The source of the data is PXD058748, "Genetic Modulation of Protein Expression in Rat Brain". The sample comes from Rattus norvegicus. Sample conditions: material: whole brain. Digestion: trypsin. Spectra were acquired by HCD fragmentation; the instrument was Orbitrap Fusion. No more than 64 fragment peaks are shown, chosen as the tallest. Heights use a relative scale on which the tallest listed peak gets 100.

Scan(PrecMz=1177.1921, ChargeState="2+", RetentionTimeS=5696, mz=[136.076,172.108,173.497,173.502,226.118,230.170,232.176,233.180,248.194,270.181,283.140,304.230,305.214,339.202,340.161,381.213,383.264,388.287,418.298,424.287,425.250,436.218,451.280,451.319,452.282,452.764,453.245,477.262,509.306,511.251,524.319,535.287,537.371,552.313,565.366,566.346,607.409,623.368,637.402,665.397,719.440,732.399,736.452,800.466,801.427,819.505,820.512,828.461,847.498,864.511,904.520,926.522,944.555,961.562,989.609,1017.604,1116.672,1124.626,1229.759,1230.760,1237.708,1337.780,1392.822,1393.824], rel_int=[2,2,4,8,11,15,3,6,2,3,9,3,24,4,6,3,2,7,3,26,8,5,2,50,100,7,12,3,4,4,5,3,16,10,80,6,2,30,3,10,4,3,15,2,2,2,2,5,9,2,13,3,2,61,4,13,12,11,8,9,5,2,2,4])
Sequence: (+304.21)-FLPGQGLVLYPQIGDK(+304.21) (0.99)
Theoretical neutral mass: 2352.3702 Da
Intensity explained: 81%
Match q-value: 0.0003
Neutral mass: 2352.370 Da
Order taken from the database: P3-G4
Interpreted peaks:
Imm-Y: 136.076
PQ internal: 226.118
GLV internal: 270.181
PGQ internal: 283.140
intact tag: 305.214
PQI internal: 339.202
PGQG internal: 340.161
GLVL internal: 383.264
a1: 424.287
y1: 451.319
b1: 452.282
PGQGL internal: 453.245
PQIGD internal: 511.251
a2: 537.371
PGQGLV internal: 552.313
b2: 565.366
y2: 566.346
y3: 623.368
b4: 719.440
y4: 736.452
a5: 819.505
b5: 847.498
y5: 864.511
b6: 904.520
y6: 961.562
a7: 989.609
b7: 1017.604
b8: 1116.672
y7: 1124.626
b9: 1229.759
b9 M+1: 1230.760
y8: 1237.708
b10: 1392.822